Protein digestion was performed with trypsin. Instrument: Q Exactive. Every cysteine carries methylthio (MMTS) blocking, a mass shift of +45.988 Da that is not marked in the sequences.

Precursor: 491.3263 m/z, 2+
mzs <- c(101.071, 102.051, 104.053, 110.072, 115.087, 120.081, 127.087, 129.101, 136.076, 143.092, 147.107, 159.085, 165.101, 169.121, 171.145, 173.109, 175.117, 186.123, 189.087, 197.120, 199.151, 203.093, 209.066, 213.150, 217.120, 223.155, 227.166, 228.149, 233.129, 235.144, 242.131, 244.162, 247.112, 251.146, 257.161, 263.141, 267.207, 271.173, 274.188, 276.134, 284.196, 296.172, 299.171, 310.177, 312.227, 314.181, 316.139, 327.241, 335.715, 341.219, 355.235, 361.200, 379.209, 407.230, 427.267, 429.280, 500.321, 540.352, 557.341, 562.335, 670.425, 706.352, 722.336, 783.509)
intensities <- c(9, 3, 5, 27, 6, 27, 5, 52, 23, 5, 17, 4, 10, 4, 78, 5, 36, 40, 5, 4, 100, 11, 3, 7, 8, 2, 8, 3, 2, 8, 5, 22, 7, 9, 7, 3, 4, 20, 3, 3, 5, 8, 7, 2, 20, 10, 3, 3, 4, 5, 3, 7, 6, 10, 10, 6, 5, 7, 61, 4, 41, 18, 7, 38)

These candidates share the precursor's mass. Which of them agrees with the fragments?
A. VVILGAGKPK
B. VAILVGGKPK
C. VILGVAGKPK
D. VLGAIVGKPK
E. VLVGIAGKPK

VVILGAGKPK, candidate A.

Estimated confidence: confident, 99%
What each peak is: 129.101 is y(1)-H2O; 244.162 is y(2); 257.161 is internal-AGK; 284.196 is internal-ILG; 299.171 is internal-LGAG; 312.227 is b(3); 314.181 is internal-GAGK; 335.715 is y(7) 2+; 355.235 is y(3)-NH3; 429.280 is y(4); 500.321 is y(5); 557.341 is y(6); 670.425 is y(7); 783.509 is y(8)